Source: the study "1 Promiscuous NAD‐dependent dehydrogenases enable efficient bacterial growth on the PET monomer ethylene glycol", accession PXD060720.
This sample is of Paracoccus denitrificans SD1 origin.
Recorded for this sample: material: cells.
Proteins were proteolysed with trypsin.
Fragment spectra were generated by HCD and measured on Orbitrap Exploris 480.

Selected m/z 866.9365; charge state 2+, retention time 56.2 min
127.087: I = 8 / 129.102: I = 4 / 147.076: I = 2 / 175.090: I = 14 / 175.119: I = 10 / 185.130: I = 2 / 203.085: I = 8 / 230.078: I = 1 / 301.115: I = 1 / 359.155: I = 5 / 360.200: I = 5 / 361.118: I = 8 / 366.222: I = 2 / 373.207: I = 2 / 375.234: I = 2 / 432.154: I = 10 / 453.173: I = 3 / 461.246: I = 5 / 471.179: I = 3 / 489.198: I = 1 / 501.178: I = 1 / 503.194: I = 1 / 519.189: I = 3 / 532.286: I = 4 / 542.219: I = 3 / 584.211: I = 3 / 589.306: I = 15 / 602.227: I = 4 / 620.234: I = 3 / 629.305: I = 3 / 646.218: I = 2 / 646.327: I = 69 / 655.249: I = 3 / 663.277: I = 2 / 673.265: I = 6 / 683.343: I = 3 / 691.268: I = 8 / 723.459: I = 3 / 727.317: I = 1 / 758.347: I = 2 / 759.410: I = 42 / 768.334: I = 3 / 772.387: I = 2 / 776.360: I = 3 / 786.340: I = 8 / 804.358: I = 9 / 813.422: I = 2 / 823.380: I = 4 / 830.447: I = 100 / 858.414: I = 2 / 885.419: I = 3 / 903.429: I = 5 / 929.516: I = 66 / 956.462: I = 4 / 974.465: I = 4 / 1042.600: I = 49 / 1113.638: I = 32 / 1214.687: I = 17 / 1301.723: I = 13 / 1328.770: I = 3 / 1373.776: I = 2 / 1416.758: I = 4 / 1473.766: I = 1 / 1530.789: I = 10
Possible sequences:
  AMGGDSTALVALGGATGQR - very strong
PTMs: none | Monoisotopic mass: 1731.8574 Da | Protein match: Phosphofructokinase (Pden_0882, A1B0E9) | Species: Paracoccus denitrificans | Observed mass: 1731.858 Da | Stretches of unproven order: A1-M2, G17-Q18
Fragment ions:
y1: 175.119
y3: 360.200
y4: 461.246
y5: 532.286
y6: 589.306
y7: 646.327
y8: 759.410
y9: 830.447
y10: 929.516
y11: 1042.600
y12: 1113.638
y13: 1214.687
y14: 1301.723
y15: 1416.758
y16: 1473.766
y17: 1530.789
b2: 203.085
b5: 432.154
b6: 519.189
b7: 620.234
b8: 691.268
b9: 804.358
b10: 903.429
b11: 974.465
y7-NH3: 629.305
y9-NH3: 813.422
b6-H2O: 501.178
b7-H2O: 602.227
b8-H2O: 673.265
b9-H2O: 786.340
b10-H2O: 885.419
b11-H2O: 956.462
a2: 175.090
a8: 663.277
a9: 776.360
precursor-NH3++: 858.414
int AL: 185.130
int GGD: 230.078
int MGGD: 361.118
int STAL: 373.207